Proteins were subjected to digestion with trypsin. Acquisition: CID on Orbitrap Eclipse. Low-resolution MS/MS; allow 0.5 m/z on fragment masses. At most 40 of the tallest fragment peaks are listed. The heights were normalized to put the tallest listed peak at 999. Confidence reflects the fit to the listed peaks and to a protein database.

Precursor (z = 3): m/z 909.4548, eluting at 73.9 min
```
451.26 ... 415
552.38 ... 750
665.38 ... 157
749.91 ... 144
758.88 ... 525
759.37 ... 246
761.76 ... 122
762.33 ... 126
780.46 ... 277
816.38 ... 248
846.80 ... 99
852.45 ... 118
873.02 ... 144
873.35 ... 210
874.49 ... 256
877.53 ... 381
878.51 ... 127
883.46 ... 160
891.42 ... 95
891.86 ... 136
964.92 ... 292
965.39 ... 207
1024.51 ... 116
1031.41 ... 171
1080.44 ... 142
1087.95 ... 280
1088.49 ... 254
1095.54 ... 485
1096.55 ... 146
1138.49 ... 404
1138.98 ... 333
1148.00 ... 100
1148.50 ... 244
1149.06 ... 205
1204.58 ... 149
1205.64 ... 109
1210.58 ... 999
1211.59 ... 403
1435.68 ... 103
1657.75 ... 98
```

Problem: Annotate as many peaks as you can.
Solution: 451.26 is y1 +K[TMTpro]; 552.38 is y2 +T; 665.38 is y3 +L; 780.46 is y4 +D; 1204.58 is y7 +C[Carbamidomethyl]TY; 758.88 is y10(2+) +PQS; 816.38 is y11(2+) +D; 877.53 is b6; 1024.51 is b7 +F; 1095.54 is b8 +A; 1210.58 is b9 +D; 1435.68 is b11 +PQ; 762.33 is b12(2+) +S; 1031.41 is b16(2+); 1087.95 is b17(2+) +L; 1138.49 is b18(2+) +T; 749.91 is y10-H2O(2+); 883.46 is b14-H2O(2+); 964.92 is b15-H2O(2+); 878.51 is b6 13C; 1096.55 is b8 13C; 1205.64 is y7 13C; 1211.59 is b9 13C

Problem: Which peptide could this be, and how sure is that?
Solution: [TMTpro]-VDAGTEFADPQSC[Carbamidomethyl]TYDLTK[TMTpro], confident

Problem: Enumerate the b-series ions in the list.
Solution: b6, b7, b8, b9, b11, b12, b16, b17 and b18.

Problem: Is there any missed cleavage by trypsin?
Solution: None present.